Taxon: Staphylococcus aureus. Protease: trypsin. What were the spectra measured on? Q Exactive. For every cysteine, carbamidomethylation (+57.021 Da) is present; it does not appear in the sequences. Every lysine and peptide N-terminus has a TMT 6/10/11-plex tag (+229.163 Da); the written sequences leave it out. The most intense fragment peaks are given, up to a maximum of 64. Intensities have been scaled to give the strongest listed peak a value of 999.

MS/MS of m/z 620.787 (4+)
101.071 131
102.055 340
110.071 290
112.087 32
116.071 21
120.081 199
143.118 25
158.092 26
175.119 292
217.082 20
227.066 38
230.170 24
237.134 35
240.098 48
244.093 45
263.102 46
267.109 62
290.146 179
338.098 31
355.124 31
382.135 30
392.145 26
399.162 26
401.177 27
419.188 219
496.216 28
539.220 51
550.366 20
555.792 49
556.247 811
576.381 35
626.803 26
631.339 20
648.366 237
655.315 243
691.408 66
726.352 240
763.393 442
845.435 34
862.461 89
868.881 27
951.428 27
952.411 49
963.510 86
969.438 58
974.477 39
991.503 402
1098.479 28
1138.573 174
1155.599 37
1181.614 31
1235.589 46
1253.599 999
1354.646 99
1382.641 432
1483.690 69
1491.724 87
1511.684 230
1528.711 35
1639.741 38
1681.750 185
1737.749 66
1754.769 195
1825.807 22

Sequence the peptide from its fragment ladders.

Precursor m/z 620.787 at 4+ works out to 2479.119 Da neutral mass.

y ladder (C-terminus first), start = water + proton (19.018):
y1 175.119: +156.101 = R
y2 290.146: +115.027 = D
y3 419.188: +129.042 = E
y4 556.247: +137.059 = H
y5 655.315: +99.068 = V
y6 726.352: +71.037 = A
y8 969.438: +243.086 = a gap that could be D + Q, or E + N, or G + W
y9 1098.479: +129.041 = E
Last y ion to MH+: 1381.65 = an unresolved gap

The b series goes from the N-terminus, and its starting value is a proton (1.007):
b(n) 648.366: +647.359 = an unresolved gap
b(n) 763.393: +115.027 = D
b(n) 862.461: +99.068 = V
b(n) 991.503: +129.042 = E
b(n) 1138.573: +147.070 = F
b(n) 1253.599: +115.026 = D
b(n) 1382.641: +129.042 = E
b(n) 1511.684: +129.043 = E
b(n) 1639.741: +128.057 = Q
b(n) 1754.769: +115.028 = D
b(n) 1825.807: +71.038 = A

What the steps support is <gap 647.359>DVEFDEEQDAVHEDR; they leave the rest open.

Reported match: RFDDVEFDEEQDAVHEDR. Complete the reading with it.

- [TMT6plex]-RFD: calculated 647.359, observed 647.359
The whole peptide comes to 2479.109 Da, against 2479.119 measured.

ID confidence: secure, 99%
Peak assignments: immonium Q 101.071, immonium E 102.055, immonium H 110.071, immonium R-NH3 112.087, immonium F 120.081, y1-NH3+ 158.092, y1+ 175.119, whole tag 230.170, internal VH 237.134, internal QD 244.093, internal FD 263.102, internal HE 267.109, y2+ 290.146, internal HED 382.135, internal EFD 392.145, y3-H2O+ 401.177, y3+ 419.188, y4-NH3+ 539.220, y4+ 556.247, b3-NH3+ 631.339, b3+ 648.366, y5+ 655.315, y6+ 726.352, b4+ 763.393, b5-NH3+ 845.435, b5+ 862.461, b12-H2O++ 868.881, y8-H2O+ 951.428, y8-NH3+ 952.411, a6+ 963.510, y8+ 969.438, b6-NH3+ 974.477, b6+ 991.503, y9+ 1098.479, b7+ 1138.573, b8-H2O+ 1235.589, b8+ 1253.599, a9+ 1354.646, b9+ 1382.641, a10+ 1483.690, b10+ 1511.684, b11+ 1639.741, b12-NH3+ 1737.749, b12+ 1754.769, b13+ 1825.807